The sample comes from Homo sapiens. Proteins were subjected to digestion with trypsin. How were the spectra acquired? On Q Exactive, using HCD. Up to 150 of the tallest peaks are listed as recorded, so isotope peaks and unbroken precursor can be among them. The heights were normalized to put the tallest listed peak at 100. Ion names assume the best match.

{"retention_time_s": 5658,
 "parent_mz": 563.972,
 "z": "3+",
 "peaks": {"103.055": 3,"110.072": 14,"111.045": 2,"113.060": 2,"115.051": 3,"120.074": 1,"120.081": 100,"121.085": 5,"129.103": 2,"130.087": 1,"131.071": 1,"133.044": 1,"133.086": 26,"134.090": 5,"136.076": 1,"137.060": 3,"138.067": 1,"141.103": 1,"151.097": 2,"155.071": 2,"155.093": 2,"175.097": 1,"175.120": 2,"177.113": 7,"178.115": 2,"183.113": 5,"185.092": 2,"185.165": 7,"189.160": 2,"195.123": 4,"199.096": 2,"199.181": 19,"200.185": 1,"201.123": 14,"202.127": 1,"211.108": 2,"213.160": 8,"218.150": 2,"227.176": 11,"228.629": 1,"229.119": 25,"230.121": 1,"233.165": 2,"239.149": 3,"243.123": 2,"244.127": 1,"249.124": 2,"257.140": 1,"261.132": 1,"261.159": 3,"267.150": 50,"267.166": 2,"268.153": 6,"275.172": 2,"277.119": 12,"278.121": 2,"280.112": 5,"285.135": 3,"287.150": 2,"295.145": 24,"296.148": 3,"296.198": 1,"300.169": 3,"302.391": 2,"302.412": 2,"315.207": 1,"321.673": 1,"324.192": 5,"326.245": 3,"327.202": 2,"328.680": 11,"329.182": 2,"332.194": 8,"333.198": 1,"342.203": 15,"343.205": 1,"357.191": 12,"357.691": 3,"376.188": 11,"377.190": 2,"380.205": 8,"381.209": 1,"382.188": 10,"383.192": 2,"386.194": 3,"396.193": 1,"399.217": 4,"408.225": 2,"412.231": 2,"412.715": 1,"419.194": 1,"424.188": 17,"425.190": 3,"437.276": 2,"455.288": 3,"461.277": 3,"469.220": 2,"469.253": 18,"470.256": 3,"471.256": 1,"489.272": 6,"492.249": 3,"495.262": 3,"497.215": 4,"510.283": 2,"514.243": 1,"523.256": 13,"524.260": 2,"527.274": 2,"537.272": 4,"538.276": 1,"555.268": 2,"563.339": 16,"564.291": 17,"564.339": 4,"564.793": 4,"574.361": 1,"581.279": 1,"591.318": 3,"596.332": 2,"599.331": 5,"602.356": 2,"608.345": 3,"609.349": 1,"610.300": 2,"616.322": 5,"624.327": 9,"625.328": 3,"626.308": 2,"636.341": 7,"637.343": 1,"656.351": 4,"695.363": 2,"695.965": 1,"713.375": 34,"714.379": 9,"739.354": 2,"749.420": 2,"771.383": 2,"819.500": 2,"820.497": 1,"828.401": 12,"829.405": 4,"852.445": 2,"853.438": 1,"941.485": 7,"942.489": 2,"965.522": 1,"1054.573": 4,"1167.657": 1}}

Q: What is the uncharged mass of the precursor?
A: (m/z − 1.00728) × 3 = 1688.894 Da.

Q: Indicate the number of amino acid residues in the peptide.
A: Its length is 13 residues.

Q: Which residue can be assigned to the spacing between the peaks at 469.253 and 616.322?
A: Observed 147.069, residue mass 147.068, matched to phenylalanine (F).

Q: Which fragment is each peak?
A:
* 332.19 = y2 +K[GG]A
* 469.25 = y3 +H
* 616.32 = y4 +F
* 713.38 = y5 +P
* 357.19 = y5²⁺
* 828.40 = y6 +D
* 941.49 = y7 +I
* 1054.57 = y8 +L
* 1167.66 = y9 +I
* 295.15 = b2 +FF
* 424.19 = b3 +E
* 523.26 = b4 +V
* 636.34 = b5 +I
* 749.42 = b6 +L
* 267.15 = a2
* 396.19 = a3
* 495.26 = a4
* 608.35 = a5
* 185.17 = int. VI-CO
* 199.18 = int. IL-CO
* 201.12 = int. EV-CO
* 211.11 = int. EV-H2O
* 213.16 = int. VI
* 227.18 = int. IL
* 229.12 = int. EV
* 249.12 = int. FE-CO
* 257.14 = int. FH-CO
* 277.12 = int. FE
* 285.14 = int. FH
* 324.19 = int. EVI-H2O
* 326.25 = int. VIL
* 342.20 = int. EVI
* 376.19 = int. FEV
* 380.21 = int. HK[GG]
* 382.19 = int. PFH
* 455.29 = int. EVIL
* 489.27 = int. FEVI
* 497.22 = int. DPFH
* 527.27 = int. FHK[GG]
* 624.33 = int. PFHK[GG]
* 110.07 = immonium H
* 120.08 = immonium F
* 121.09 = immonium F iso1
* 200.19 = int. IL-CO iso1
* 202.13 = int. EV-CO iso1
* 230.12 = int. EV iso1
* 268.15 = a2 iso1
* 278.12 = int. FE iso1
* 296.15 = b2 iso1
* 333.20 = y2 iso1
* 343.21 = int. EVI iso1
* 357.69 = y5²⁺ iso1
* 377.19 = int. FEV iso1
* 381.21 = int. HK[GG] iso1
* 383.19 = int. PFH iso1
* 425.19 = b3 iso1
* 470.26 = y3 iso1
* 471.26 = y3 iso2
* 524.26 = b4 iso1
* 609.35 = a5 iso1
* 625.33 = int. PFHK[GG] iso1
* 637.34 = b5 iso1
* 714.38 = y5 iso1
* 829.41 = y6 iso1
* 942.49 = y7 iso1

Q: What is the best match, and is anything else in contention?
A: {"FFEVILIDPFHK[GG]A": "99%"}

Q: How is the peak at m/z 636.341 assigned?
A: That peak, m/z 636.341, is b5: the first 5 residues (FFEVI), charge 1+.

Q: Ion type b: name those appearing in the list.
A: b2, b3, b4, b5 and b6.

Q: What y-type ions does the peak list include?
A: y2, y3, y4, y5, y6, y7, y8 and y9.